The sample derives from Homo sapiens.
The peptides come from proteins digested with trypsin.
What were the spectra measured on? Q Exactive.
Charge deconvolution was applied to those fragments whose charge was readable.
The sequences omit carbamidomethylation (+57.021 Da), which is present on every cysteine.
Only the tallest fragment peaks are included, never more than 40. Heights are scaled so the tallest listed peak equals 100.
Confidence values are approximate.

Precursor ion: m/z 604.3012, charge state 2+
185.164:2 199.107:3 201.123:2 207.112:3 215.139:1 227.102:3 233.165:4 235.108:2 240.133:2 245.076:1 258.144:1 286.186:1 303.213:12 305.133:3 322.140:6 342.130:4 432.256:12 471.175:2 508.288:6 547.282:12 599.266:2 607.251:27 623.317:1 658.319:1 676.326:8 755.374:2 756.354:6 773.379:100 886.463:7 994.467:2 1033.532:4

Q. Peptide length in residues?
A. A total of 10 residues.

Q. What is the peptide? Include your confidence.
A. SSFLPEDEKR
Certainty: 0.99

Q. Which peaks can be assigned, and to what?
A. 199.11 [int. PE-CO]; 207.11 [int. SF-CO]; 227.10 [int. PE]; 235.11 [int. SF]; 240.13 [int. EK-H2O]; 245.08 [int. ED]; 258.14 [int. EK]; 286.19 [y2-NH3]; 303.21 [y2]; 322.14 [b3]; 342.13 [int. PED]; 432.26 [y3]; 471.18 [int. PEDE]; 547.28 [y4]; 599.27 [int. PEDEK]; 658.32 [y5-H2O]; 676.33 [y5]; 755.37 [y6-H2O]; 756.35 [y6-NH3]; 773.38 [y6]; 886.46 [y7]; 1033.53 [y8]

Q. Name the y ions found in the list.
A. y2, y3, y4, y5, y6, y7 and y8.

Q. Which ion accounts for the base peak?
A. At m/z 773.379: y6, corresponding to the last 6 residues (PEDEKR), charge 1+.